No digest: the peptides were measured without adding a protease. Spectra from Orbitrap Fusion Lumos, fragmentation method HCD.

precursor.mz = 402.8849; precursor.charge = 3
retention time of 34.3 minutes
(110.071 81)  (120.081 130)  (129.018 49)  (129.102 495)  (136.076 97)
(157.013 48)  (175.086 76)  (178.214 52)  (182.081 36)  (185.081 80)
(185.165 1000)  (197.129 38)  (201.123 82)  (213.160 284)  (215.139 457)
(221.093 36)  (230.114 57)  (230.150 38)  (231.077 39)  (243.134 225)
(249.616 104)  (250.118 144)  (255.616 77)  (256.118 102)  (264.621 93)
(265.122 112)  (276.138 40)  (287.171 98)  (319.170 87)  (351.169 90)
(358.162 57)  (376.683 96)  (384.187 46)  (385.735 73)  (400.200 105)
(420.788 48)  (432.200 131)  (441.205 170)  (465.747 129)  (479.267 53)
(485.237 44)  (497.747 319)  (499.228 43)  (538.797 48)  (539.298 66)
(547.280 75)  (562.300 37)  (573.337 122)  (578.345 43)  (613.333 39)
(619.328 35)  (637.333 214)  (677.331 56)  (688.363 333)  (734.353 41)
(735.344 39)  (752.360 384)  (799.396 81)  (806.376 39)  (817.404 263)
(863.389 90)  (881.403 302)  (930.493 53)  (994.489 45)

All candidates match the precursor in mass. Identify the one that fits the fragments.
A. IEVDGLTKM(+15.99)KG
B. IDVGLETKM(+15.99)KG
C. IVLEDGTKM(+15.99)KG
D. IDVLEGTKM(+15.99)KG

The answer is C. Matched fragment ions of the b and y series: 4 for A, 3 for B, 12 for C and 5 for D.

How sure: firm
Interpreted peaks: a2 185.165; int. LE-28 215.139; y7 752.360; y7-64 688.363; y9^2+ 497.747; y8 881.403; b2 213.160; y8-64 817.404; int. LE 243.134; y6 637.333; y8^2+ 441.205; y8-18^2+ 432.200; y9-64^2+ 465.747; y6-64 573.337; y3-64 287.171; y7^2+ 376.683; y8-18 863.389; y3 351.169; y6^2+ 319.170; y10^2+ 547.280; int. LED 358.162; y4 479.267; y9-64 930.493; y9 994.489; y7-18 734.353; int. KM(+15.99) 276.138; int. TK 230.150; y5-18 562.300; y6-18 619.328